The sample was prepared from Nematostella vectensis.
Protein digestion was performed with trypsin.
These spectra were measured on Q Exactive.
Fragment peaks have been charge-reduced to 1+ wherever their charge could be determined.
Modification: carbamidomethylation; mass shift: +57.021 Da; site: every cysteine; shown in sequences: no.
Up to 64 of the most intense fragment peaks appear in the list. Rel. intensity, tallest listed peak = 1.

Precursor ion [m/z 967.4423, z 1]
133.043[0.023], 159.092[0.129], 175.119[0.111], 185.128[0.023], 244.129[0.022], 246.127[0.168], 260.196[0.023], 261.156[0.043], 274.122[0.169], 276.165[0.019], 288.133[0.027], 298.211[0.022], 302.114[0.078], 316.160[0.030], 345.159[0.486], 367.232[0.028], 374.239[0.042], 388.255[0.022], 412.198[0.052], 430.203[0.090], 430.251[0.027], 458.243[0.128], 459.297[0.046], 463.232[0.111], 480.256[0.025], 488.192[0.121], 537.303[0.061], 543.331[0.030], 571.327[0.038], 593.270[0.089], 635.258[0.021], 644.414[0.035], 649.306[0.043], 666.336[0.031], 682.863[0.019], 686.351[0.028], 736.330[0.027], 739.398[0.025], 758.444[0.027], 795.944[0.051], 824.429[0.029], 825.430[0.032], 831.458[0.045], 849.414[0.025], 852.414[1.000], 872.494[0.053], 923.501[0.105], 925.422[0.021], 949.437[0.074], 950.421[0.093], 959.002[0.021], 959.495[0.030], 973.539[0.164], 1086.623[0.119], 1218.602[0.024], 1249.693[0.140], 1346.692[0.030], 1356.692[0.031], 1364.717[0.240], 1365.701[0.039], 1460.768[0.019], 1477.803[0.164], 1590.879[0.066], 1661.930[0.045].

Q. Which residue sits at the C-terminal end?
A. Arginine (R)

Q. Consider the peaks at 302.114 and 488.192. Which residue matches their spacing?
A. The spacing of 186.078 matches tryptophan (W), whose residue mass is 186.079.

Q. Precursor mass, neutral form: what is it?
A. The expression (m/z − 1.00728) × 1 evaluates to 966.435 Da.

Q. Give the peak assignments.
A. W immonium at 159.092; y1+ at 175.119; a2+ at 274.122; y2+ at 276.165; b2+ at 302.114; y4-NH3+ at 463.232; y4+ at 480.256; b3+ at 488.192; b4+ at 635.258; y5-NH3+ at 649.306; y5+ at 666.336; y6+ at 852.414; precursor-H2O+ at 949.437; precursor-NH3+ at 950.421

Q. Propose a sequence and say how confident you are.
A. DWWFGTR (0.99)

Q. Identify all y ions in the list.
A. y1, y2, y4, y5 and y6.

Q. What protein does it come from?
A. Malate dehydrogenase, cytoplasmic (NEMVEDRAFT_v1g185681, A7S4V3), residues 256 to 262.